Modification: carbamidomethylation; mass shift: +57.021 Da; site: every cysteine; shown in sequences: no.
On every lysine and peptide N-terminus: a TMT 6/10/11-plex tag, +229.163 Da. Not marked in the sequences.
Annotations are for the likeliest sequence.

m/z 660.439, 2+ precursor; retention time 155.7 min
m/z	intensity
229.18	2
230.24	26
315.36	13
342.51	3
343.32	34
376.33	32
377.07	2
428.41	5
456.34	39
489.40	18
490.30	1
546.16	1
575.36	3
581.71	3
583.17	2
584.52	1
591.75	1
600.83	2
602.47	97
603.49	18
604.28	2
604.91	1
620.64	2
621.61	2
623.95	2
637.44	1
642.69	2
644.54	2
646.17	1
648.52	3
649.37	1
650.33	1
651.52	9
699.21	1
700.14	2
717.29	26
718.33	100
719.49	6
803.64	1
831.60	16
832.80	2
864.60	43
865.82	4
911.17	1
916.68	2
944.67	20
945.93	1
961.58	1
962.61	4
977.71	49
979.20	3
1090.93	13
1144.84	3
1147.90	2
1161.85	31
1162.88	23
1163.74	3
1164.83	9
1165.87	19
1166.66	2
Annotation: 376.33 -> y1+ +K, 489.40 -> y2+ +L, 602.47 -> y3+ +L, 864.60 -> y5+ +FD, 977.71 -> y6+ +L, 343.32 -> b1+ +L, 456.34 -> b2+ +L, 603.49 -> b3+ +F, 718.33 -> b4+ +D, 831.60 -> b5+ +L, 944.67 -> b6+ +L, 315.36 -> a1+, 428.41 -> a2+, 575.36 -> a3+, 651.52 -> p-H2O++, 490.30 -> y2+ isotope, 719.49 -> b4+ isotope, 832.80 -> b5+ isotope
Top hit: LLFDLLK, probability 99%
PTMs: only the fixed ones | Formula: C59[13C]8H112N10[15N]2O14 | Explained intensity: 70% | Cleavages seen: 6 of 6 | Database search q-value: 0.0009 | Protein match: Phytoene desaturase (PAPYR_2440, A0ABQ8UQD9) | Location: 298-304 | Residues the ladder does not order: none

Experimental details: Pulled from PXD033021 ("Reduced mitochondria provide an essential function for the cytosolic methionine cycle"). Sample from Paratrimastix pyriformis. Sample details: material: cells; tmt channels: differential centrifugation subcellular fractions (LOPIT). Digested with trypsin. The measurements used Orbitrap Fusion as the mass spectrometer and CID for fragmentation. Expect fragment mass errors of up to 0.5 m/z.